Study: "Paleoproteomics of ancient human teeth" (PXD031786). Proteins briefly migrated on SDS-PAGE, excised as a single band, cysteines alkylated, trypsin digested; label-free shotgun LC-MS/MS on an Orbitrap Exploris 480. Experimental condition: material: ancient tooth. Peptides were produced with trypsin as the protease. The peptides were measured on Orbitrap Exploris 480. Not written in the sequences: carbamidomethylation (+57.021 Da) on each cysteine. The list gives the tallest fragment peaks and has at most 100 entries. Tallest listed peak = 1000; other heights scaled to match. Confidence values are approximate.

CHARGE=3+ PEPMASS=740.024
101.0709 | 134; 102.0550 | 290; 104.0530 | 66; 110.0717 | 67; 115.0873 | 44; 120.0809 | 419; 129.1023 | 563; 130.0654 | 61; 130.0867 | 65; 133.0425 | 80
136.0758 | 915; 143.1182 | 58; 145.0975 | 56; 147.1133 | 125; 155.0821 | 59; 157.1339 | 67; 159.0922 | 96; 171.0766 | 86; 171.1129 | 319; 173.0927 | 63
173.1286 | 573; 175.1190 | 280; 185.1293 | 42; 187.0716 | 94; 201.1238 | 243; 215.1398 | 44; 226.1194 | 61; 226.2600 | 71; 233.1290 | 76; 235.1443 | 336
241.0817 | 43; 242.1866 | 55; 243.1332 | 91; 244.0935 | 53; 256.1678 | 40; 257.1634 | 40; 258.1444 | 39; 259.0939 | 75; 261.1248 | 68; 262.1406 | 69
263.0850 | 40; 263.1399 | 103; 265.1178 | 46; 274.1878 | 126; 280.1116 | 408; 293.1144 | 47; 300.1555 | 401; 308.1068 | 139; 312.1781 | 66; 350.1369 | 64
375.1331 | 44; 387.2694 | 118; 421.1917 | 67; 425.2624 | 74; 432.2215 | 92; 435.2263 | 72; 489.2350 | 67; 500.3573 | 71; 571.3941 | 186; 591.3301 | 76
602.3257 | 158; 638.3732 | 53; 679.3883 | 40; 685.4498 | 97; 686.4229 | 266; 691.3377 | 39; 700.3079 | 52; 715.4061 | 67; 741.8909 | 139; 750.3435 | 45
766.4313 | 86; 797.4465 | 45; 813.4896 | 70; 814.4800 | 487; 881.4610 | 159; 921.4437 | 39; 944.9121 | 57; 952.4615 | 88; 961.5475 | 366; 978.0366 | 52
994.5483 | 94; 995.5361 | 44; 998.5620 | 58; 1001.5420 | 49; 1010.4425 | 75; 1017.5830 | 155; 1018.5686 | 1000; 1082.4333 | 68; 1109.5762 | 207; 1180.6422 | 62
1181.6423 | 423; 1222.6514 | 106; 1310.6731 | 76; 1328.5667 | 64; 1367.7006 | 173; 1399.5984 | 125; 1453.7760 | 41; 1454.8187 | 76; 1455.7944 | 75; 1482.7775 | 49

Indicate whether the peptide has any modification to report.
No reportable modification.

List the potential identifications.
1. CFLEADPYIDIDQNVLHR - 0.99

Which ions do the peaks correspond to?
175.1190 y1
312.1781 y2
425.2624 y3
638.3732 y5
766.4313 y6
881.4610 y7
994.5483 y8
1109.5762 y9
1222.6514 y10
1482.7775 y12
741.8909 y12(2+)
308.1068 b2
421.1917 b3
1367.7006 y11-H2O
133.0425 a1
280.1116 a2
489.2350 int. DPYI
101.0709 imm(Q)
102.0550 imm(E)
110.0717 imm(H)
120.0809 imm(F)
136.0758 imm(Y)
Likely interfering peptide: LGEYGFQNALIVR, charge 2, m/z 740.40; its peaks: b2 171.1129, y2 274.1878, b3 300.1555, y3 387.2694, y4 500.3573, y5 571.3941, y7 813.4896, y9 1017.5830, y10 1180.6422